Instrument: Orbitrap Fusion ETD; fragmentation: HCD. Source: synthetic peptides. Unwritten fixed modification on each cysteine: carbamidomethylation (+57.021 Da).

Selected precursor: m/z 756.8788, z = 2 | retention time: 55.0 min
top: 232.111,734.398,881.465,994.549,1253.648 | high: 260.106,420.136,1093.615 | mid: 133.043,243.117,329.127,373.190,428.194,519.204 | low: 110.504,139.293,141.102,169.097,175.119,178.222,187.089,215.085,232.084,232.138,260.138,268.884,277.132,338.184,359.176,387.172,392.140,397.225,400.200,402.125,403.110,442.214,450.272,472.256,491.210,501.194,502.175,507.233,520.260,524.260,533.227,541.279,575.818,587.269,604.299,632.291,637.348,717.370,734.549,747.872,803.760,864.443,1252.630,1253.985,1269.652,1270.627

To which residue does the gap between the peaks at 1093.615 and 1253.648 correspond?
The difference is 160.033, which corresponds to cysteine (C) with carbamidomethylation, residue mass 160.031.

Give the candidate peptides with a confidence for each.
1. CVCVLFPIWYR: secure, 99%

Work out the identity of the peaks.
ion	m/z
a2	232.111
y7	994.549
y5	734.398
y9	1253.648
y6	881.465
b2	260.106
b3	420.136
y8	1093.615
a1	133.043
b4	519.204
internal CVL	373.190
y3	524.260
y1	175.119
y5-NH3	717.370
b5	632.291
parent-H2O++	747.872
a5	604.299
internal VCV	359.176
y6-NH3	864.443
y2	338.184
a4	491.210
a3	392.140
internal CVLF	520.260
internal VCVL	472.256
y3-NH3	507.233
b3-H2O	402.125
y4	637.348
b4-H2O	501.194
internal PIW	397.225

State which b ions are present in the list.
b2, b3, b4 and b5.

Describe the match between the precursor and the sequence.
+0.9 ppm, based on a calculated m/z of 756.8782.

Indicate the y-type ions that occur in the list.
y1, y2, y3, y4, y5, y6, y7, y8 and y9.

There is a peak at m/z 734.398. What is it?
m/z: 734.398 | Ion: y5 | Description: the last 5 residues (PIWYR), charge 1+